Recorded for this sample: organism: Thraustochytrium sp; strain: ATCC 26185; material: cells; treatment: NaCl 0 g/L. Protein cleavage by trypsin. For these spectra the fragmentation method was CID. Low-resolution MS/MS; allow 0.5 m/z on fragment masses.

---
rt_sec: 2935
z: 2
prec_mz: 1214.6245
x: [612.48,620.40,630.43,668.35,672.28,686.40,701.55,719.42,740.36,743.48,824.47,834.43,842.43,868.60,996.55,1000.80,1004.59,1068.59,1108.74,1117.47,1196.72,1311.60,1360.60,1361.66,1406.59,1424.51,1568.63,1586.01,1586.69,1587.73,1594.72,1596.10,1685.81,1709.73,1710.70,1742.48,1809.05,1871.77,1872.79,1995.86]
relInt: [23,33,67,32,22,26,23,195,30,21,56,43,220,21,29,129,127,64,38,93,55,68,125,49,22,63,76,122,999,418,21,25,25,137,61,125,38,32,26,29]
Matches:
- LVTDKEGVPEGWLGLDVGEESAK | 0.99
Backbone bonds with an ion: 11 of 22
Fragment ions: 620.40 -> y6; 719.42 -> y7; 834.43 -> y8; 1004.59 -> y10; 1117.47 -> y11; 1360.60 -> y13; 1586.69 -> y15; 1685.81 -> y16; 1742.48 -> y17; 1871.77 -> y18; 1000.80 -> y19^2; 686.40 -> b6; 743.48 -> b7; 842.43 -> b8; 1068.59 -> b10; 1311.60 -> b12; 1424.51 -> b13; 1594.72 -> b15; 1709.73 -> b16; 1809.05 -> b17; 1568.63 -> y15-H2O; 668.35 -> b6-H2O; 824.47 -> b8-H2O; 1406.59 -> b13-H2O; 1361.66 -> y13+i; 1587.73 -> y15+i; 1710.70 -> b16+i; 1872.79 -> y18+i